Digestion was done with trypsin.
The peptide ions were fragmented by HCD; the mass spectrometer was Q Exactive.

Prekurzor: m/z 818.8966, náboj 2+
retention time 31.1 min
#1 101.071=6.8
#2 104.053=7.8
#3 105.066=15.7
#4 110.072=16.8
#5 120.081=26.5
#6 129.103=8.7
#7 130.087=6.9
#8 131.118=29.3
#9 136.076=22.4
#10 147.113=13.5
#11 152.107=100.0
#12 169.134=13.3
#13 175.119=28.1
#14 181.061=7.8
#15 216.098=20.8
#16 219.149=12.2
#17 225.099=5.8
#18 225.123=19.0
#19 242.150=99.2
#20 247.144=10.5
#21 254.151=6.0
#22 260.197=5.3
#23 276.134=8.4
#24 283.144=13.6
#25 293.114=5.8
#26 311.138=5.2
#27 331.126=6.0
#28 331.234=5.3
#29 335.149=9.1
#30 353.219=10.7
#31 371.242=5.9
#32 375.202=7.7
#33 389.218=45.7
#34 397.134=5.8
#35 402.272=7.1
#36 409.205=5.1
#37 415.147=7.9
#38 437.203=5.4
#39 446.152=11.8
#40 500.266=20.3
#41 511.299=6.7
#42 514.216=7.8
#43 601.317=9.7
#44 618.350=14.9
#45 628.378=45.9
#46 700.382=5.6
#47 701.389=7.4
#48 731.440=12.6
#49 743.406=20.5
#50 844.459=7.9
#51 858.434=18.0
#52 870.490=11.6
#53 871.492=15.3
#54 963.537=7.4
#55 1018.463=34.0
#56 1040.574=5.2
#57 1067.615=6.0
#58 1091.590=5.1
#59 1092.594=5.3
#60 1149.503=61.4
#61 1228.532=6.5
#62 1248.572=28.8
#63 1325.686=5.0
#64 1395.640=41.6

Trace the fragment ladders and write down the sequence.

The precursor, m/z 818.8966 with charge state 2+, has neutral mass 1635.779 Da.

We read the y series from the C-terminus, starting from water plus a proton (19.018):
y1 175.119: +156.101 = R
y ion 371.242: +196.123 = possibly P + V (order not shown)
y ion 628.378: +257.136 = possibly A + W, or E + K, or R + T (order not shown)
y ion 743.406: +115.028 = D
y ion 858.434: +115.028 = D
y ion 1018.463: +160.029 = C(+57.02)
y ion 1149.503: +131.040 = M
y ion 1248.572: +99.069 = V
y ion 1395.640: +147.068 = F
Last y ion to MH+: 241.15 = possibly L/I + Q (order not shown)

The b series is read from the N-terminus and starts from a proton (1.007):
b2 242.150: +241.143 = possibly L/I + Q (order not shown)
b3 389.218: +147.068 = F

These singly charged ions give only part of the sequence: (241.143 Da)FVMC[Carbamidomethyl]DD(257.136 Da)(196.123 Da)R.

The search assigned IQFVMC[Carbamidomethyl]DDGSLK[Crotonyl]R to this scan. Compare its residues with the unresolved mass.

The gap of 241.143 is IQ, calculated 241.143.
The gap of 257.136 is GSL, calculated 257.138.
The gap of 196.123 is K[Crotonyl], calculated 196.121.
Its calculated mass is 1635.775 Da, and the precursor gives 1635.779.

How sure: 0.99
Peak annotations: y1 at 175.119, y2 at 371.242, y5 at 628.378, y6 at 743.406, y7 at 858.434, y8 at 1018.463, y9 at 1149.503, y10 at 1248.572, y11 at 1395.640, b2 at 242.150, b3 at 389.218, b2-NH3 at 225.123, b5-H2O at 601.317, FV-CO internal at 219.149, FV internal at 247.144, QF internal at 276.134, QFV internal at 375.202, immonium Q at 101.071, immonium M at 104.053, immonium F at 120.081